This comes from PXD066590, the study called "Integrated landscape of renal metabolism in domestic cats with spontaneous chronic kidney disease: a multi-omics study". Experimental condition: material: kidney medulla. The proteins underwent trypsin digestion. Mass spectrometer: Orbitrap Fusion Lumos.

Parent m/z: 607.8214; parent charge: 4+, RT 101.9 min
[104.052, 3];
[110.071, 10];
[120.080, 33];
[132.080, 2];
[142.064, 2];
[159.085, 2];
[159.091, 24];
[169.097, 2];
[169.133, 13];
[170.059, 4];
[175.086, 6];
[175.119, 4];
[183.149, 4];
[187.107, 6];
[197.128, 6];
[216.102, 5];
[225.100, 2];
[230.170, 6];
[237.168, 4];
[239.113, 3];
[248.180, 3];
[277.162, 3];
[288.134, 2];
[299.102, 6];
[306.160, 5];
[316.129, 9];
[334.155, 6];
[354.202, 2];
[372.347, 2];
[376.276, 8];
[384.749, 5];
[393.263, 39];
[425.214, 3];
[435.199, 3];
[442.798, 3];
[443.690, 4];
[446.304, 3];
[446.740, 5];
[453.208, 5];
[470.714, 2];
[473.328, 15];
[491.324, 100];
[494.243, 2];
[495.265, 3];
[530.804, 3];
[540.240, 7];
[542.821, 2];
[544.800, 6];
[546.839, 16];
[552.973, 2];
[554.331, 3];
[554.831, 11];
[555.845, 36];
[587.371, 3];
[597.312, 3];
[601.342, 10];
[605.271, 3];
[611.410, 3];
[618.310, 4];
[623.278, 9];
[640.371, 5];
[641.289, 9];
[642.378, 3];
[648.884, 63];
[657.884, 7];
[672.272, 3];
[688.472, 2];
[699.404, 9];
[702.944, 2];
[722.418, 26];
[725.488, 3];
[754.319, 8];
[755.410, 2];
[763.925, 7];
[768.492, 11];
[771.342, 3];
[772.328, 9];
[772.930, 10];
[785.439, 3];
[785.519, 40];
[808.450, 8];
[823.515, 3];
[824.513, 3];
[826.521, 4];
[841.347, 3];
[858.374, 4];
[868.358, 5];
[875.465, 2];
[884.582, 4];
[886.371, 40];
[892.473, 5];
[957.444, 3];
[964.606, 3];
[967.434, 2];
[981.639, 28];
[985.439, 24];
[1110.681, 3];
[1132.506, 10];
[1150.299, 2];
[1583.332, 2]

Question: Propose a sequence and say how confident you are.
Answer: DVTHSTMNVFWEPVPGK(tmt)VR 0.99

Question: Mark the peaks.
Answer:
y1: 175.119
y4: 688.472
y5: 785.519
y5++: 393.263
y6: 884.582
y6++: 442.798
y7: 981.639
y7++: 491.324
y8: 1110.681
y8++: 555.845
y9++: 648.884
y10++: 722.418
b4: 453.208
b5: 540.240
b6: 641.289
b7: 772.328
b8: 886.371
b8++: 443.690
b9: 985.439
b10: 1132.506
y5-NH3: 768.492
y5-NH3++: 384.749
y7-NH3: 964.606
y8-H2O++: 546.839
y9-NH3++: 640.371
b4-H2O: 435.199
b6-H2O: 623.278
b7-H2O: 754.319
b8-H2O: 868.358
b9-H2O: 967.434
a2: 187.107
a4: 425.214
a8: 858.374
a9: 957.444
internal PV-CO: 169.133
internal PV: 197.128
internal HS: 225.100
internal TH: 239.113
internal WE-CO: 288.134
internal FW-CO: 306.160
internal WE: 316.129
internal FW: 334.155
internal VPGK(tmt): 611.410
imm(M): 104.052
imm(H): 110.071
imm(F): 120.080
imm(W): 159.091
whole tag: 230.170

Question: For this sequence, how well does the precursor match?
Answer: Taking 607.8216 as the calculated m/z, the error equals -0.3 ppm.

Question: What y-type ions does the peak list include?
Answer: y1, y4, y5, y6, y7, y8, y9 and y10.